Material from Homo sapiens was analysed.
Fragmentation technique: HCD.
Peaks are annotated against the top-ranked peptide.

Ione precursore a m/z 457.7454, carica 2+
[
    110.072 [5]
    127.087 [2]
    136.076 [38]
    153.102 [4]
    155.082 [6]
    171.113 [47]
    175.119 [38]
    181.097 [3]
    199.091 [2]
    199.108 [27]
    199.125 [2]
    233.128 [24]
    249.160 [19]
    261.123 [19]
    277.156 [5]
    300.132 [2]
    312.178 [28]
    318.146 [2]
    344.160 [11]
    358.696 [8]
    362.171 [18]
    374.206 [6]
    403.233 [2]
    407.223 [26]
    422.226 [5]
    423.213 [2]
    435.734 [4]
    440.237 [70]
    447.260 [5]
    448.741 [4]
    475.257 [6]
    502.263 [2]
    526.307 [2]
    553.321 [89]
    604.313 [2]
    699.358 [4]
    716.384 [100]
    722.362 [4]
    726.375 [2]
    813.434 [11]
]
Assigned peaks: 175.119 is y1 +R, 312.178 is y2 +H, 440.237 is y3 +Q, 553.321 is y4 +L, 716.384 is y5 +Y, 358.696 is y5++, 813.434 is y6 +P, 407.223 is y6++, 199.108 is b2 +TP, 362.171 is b3 +Y, 475.257 is b4 +L, 422.226 is y3-H2O, 423.213 is y3-NH3, 699.358 is y5-NH3, 181.097 is b2-H2O, 344.160 is b3-H2O, 722.362 is b6-H2O, 171.113 is a2, 447.260 is a4, 448.741 is precursor-H2O++, 233.128 is PY-CO internal, 249.160 is YL-CO internal, 261.123 is PY internal, 277.156 is YL internal, 374.206 is PYL internal, 502.263 is PYLQ internal, 110.072 is immonium H, 136.076 is immonium Y
Assignment: TPYLQHR (98%)
Modified residues: none
Chemical formula: C41H63N13O11
Calculated mass: 913.4770 Da
Precursor error: -0.8 ppm
Share of listed intensity explained: 95%
Observed mass: 913.476 Da
Residues the ladder does not order: none